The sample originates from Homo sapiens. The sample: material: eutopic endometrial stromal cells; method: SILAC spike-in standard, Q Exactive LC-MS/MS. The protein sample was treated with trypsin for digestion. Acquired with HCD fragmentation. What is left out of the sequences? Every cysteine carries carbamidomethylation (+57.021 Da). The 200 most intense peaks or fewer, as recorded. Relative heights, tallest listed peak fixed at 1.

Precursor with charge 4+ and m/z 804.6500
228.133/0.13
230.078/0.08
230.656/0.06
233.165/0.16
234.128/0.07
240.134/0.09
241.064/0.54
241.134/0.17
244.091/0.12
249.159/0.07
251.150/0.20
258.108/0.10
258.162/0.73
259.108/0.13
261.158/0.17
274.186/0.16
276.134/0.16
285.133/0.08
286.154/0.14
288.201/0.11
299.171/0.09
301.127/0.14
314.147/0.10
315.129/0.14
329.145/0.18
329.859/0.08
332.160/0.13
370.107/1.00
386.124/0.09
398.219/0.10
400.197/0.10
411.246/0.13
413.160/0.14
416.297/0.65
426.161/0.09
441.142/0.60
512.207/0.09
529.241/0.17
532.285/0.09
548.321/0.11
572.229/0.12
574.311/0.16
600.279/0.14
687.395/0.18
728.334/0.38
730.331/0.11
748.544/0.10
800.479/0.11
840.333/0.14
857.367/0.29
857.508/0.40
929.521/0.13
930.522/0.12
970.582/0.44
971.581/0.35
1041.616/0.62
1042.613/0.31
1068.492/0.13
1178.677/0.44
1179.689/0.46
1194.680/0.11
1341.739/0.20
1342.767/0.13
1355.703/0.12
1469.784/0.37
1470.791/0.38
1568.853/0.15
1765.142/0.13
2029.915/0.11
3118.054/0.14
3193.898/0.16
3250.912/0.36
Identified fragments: 274.19 -> y2 +VR, 411.25 -> y3 +H, 574.31 -> y4 +Y, 687.40 -> y5 +L, 800.48 -> y6 +L, 857.51 -> y7 +G, 970.58 -> y8 +L, 1041.62 -> y9 +A, 1178.68 -> y10 +H, 1341.74 -> y11 +Y, 1469.78 -> y12 +Q, 1568.85 -> y13 +V, 286.15 -> b2 +WV, 400.20 -> b3 +N, 529.24 -> b4 +E, 600.28 -> b5 +A, 728.33 -> b6 +Q, 857.37 -> b7 +E, 512.21 -> b4-NH3, 1068.49 -> b10-H2O, 258.16 -> a2, 315.13 -> int(NEA), 329.15 -> int(EAQ), 971.58 -> y8+i, 1042.61 -> y9+i, 1179.69 -> y10+i, 1470.79 -> y12+i
Sequence: WVNEAQEAASSDNIMVQYHALGLLYHVR at M+1
Assignment confidence: good
Mods: none
Monoisotopic mass: 3213.5666 Da
Explained intensity: 48%
Cleavages seen: 18 of 27
Source protein: Coatomer subunit gamma-1 (COPG1, Q9Y678)
Location: 177-204
Organism: Homo sapiens